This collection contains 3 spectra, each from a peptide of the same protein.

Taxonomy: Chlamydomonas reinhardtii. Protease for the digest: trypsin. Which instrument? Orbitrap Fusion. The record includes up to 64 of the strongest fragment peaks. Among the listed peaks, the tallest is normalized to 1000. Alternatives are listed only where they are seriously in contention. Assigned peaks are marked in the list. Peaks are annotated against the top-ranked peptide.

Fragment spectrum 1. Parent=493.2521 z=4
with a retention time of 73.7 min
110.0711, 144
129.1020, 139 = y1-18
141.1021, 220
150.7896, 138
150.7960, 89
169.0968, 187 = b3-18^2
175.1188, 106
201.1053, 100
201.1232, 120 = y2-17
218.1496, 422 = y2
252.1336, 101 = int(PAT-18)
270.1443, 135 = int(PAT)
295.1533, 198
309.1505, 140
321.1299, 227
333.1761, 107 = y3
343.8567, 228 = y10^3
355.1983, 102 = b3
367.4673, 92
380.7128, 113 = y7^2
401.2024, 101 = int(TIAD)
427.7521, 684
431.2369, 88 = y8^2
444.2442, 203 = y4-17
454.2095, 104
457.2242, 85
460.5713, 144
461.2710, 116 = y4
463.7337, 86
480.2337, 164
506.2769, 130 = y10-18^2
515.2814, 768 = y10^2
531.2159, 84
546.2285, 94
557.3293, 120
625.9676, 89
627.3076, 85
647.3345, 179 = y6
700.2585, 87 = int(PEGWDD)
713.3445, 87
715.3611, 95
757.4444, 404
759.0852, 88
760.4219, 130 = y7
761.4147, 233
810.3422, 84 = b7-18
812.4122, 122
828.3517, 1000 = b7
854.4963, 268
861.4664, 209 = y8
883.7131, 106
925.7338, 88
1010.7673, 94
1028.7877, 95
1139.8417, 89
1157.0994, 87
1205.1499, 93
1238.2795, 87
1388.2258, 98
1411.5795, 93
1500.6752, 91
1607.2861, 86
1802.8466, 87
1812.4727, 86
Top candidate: KPEGWDDIPATIADKDAK
Conf.: 0.99
Alternative assignments: none

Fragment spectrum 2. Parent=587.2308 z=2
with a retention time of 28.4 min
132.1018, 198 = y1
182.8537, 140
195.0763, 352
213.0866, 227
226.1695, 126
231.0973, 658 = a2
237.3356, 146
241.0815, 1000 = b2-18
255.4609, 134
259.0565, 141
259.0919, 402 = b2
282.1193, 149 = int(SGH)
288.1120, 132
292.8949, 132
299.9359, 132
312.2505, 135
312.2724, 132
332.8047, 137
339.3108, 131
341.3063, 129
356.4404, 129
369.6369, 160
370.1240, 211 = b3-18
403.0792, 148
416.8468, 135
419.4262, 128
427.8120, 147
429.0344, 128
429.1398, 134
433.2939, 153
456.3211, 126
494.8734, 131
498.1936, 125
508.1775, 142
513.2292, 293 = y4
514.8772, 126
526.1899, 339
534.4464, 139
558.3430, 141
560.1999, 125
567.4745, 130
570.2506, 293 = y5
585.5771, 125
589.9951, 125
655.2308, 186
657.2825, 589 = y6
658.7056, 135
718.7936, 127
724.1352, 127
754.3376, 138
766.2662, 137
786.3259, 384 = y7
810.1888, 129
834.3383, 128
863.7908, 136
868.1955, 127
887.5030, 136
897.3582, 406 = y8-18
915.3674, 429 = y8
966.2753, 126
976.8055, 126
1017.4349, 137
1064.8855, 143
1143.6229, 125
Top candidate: EEEESGHDEL
Conf.: 0.99
Alternative assignments: none

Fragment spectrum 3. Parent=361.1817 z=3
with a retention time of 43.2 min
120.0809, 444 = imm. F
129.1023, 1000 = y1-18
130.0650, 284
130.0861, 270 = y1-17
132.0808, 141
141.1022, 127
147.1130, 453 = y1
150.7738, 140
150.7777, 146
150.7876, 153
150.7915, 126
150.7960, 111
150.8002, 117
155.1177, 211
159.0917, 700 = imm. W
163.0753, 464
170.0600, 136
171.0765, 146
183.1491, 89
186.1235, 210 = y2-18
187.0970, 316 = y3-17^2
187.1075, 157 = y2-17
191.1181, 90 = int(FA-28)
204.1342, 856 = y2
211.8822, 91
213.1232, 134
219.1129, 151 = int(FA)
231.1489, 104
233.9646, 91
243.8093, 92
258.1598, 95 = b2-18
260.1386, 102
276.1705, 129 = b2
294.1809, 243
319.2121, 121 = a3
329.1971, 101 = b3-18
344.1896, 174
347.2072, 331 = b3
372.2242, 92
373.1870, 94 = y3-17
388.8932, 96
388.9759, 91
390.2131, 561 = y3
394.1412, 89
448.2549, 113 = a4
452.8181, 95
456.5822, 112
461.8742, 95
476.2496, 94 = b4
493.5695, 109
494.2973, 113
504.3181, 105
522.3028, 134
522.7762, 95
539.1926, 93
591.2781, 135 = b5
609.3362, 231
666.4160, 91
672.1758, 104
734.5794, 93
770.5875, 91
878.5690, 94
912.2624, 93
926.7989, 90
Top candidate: KFAEDTWGK
Conf.: 0.99
Alternative assignments: none

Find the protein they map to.
Calreticulin (Q9STD3).

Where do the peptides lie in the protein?
KPEGWDDIPATIADKDAK (235-252), KFAEDTWGK (345-353), EEEESGHDEL (411-420).

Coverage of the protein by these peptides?
9% coverage, from 37 of 420 residues.